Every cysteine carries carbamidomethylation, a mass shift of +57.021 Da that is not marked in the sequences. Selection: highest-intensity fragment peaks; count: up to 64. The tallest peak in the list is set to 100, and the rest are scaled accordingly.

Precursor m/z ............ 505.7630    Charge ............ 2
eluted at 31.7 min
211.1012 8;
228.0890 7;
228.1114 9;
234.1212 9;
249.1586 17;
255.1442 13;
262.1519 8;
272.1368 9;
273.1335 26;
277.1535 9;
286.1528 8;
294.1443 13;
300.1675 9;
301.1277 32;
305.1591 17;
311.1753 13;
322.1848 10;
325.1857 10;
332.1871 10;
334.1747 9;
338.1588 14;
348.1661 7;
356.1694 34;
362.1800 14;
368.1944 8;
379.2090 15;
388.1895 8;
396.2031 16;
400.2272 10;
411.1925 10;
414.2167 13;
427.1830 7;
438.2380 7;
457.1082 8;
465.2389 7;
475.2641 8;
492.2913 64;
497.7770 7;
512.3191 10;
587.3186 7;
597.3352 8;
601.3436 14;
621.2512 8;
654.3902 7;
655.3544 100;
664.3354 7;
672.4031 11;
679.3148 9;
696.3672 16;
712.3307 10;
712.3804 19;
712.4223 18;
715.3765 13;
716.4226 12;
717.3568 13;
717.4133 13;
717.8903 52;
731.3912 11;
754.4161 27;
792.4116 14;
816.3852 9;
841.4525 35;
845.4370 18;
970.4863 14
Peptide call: FAHYLGFR, 99%
PTMs: none | Elemental formula: C50H67N13O10 | Calculated mass: 1009.5134 Da | Backbone bonds with an ion: 5 of 7 | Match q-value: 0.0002 | Precursor neutral mass: 1009.511 Da
Assignments:
y2-17 305.16
y2 322.18
int(YLG) 334.17
b3-18 338.16
b3 356.17
y3-17 362.18
y3 379.21
y4-17 475.26
y4 492.29
y5 655.35
y6 792.41

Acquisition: Sample origin: Arabidopsis thaliana. Proteins were digested with trypsin. Run on maXis.